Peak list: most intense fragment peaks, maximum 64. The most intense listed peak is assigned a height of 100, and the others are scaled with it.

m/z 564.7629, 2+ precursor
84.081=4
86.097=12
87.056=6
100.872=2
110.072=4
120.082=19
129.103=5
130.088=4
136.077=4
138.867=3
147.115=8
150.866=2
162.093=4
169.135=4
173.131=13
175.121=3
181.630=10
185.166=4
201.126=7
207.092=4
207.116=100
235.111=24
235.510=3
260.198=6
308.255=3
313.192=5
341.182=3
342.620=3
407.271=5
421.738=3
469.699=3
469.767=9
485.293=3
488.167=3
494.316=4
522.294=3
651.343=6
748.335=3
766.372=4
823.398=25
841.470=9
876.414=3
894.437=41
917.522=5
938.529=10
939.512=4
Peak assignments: y1 (147.12) | y2 (260.20) | y3 (407.27) | y4 (522.29) | y5 (651.34) | y6 (766.37) | y7 (823.40) | y8 (894.44) | b2 (235.11) | y1-H2O (129.10) | y1-NH3 (130.09) | y8-H2O (876.41) | a2 (207.12) | immonium K-NH3 (84.08) | immonium L/I (86.10) | immonium F (120.08)
Assignment: SFAGDEDFLK
Est. probability: 99%
PTMs: none | Formula: C51H73N11O18 | Calculated mass: 1127.5135 Da | Error: -2.0 ppm | Share of listed intensity explained: 66% | Bonds covered: 8 of 9 | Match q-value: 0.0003 | Termini: one end was not made by the enzyme

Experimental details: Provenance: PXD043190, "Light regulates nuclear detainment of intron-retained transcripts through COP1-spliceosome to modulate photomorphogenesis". Derived from Arabidopsis thaliana. Experimental condition: genotype: DCS2 overexpression (YFP tag); treatment: immunoprecipitation bait DCS2 (YFP tag). The proteins were cleaved with trypsin. For these measurements the instrument was Orbitrap Fusion and fragmentation was done by HCD.